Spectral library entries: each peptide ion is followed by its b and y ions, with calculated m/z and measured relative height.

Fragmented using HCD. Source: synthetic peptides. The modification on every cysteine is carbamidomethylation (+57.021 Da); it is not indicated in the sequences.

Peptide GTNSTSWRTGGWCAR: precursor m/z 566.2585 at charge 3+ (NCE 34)
159.08 210 b(2)
175.12 150 y(1)
246.16 40 y(2)
360.15 20 b(4)
406.19 70 y(3)
482.23 130 y(8)^2+
575.27 320 y(9)^2+
592.27 50 y(4)
618.79 939 y(10)^2+
649.29 50 y(5)
669.31 689 y(11)^2+
706.31 110 y(6)
712.83 789 y(12)^2+
761.83 240 b(14)^2+
769.85 999 y(13)^2+
807.36 150 y(7)

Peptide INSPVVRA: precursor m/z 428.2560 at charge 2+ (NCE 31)
228.13 430 b(2)
246.16 100 y(2)
271.18 350 y(5)^2+
315.17 100 b(3)
345.22 240 y(3)
444.29 360 y(4)
541.35 969 y(5)
628.38 999 y(6)
742.42 490 y(7)

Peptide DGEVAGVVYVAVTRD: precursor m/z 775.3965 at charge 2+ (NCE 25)
134.04 69 y(1)
173.06 34 b(2)
302.10 723 b(3)
391.19 241 y(3)
401.17 344 b(4)
472.20 276 b(5)
490.26 172 y(4)
529.23 207 b(6)
561.30 310 y(5)
628.29 448 b(7)
660.37 276 y(6)
708.88 103 b(14)^2+
727.36 207 b(8)
823.43 551 y(7)
890.43 103 b(9)
922.50 930 y(8)
989.49 103 b(10)
1021.57 172 y(9)
1078.59 999 y(10)
1149.63 655 y(11)
1248.69 138 y(12)

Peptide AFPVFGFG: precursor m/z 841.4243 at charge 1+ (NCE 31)
219.11 30 b(2)
223.11 100 y(2)
280.13 30 y(3)
316.17 190 b(3)
415.23 210 b(4)
427.20 240 y(4)
562.30 190 b(5)
619.32 180 b(6)
623.32 999 y(6)
766.39 120 b(7)

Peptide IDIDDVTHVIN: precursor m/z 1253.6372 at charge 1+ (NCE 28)
482.27 230 y(4)
572.26 40 b(5)
583.32 140 y(5)
671.32 40 b(6)
682.39 30 y(6)
772.37 50 b(7)
797.42 50 y(7)
909.43 579 b(8)
1008.50 999 b(9)
1025.53 80 y(9)
1121.58 609 b(10)

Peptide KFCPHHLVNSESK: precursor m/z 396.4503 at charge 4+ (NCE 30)
147.11 370 y(1)
225.61 30 y(4)^2+
234.14 999 y(2)
335.66 30 b(5)^2+
363.19 150 y(3)
404.19 959 b(6)^2+
450.22 490 y(4)
460.73 619 b(7)^2+
510.27 150 b(8)^2+
564.26 509 y(5)
567.29 80 b(9)^2+
610.80 30 b(10)^2+
670.31 839 b(5)
807.37 130 b(6)

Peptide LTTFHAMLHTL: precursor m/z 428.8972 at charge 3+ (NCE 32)
132.10 657 y(1)
215.14 528 b(2)
233.15 999 y(2)
316.19 43 b(3)
370.21 557 y(3)
411.72 999 y(7)^2+
483.29 143 y(4)
485.25 328 y(8)^2+
526.77 285 b(9)^2+
535.78 243 y(9)^2+
577.29 628 b(10)^2+
586.30 285 y(10)^2+
614.33 257 y(5)
685.37 599 y(6)
802.39 685 b(7)
822.43 500 y(7)
969.50 157 y(8)

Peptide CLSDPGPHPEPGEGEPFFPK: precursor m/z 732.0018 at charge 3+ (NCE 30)
147.11 30 y(1)
244.17 290 y(2)
274.12 230 b(2)
361.15 70 b(3)
391.23 50 y(3)
476.18 110 b(4)
552.77 50 y(10)^2+
635.36 110 y(5)
665.82 20 y(12)^2+
780.33 10 b(15)^2+
782.88 20 y(14)^2+
811.39 40 y(15)^2+
821.42 30 y(7)
859.91 999 y(16)^2+
864.37 20 b(8)
917.43 40 y(17)^2+
960.94 270 y(18)^2+
1017.48 40 y(19)^2+
1104.54 100 y(10)
1330.63 90 y(12)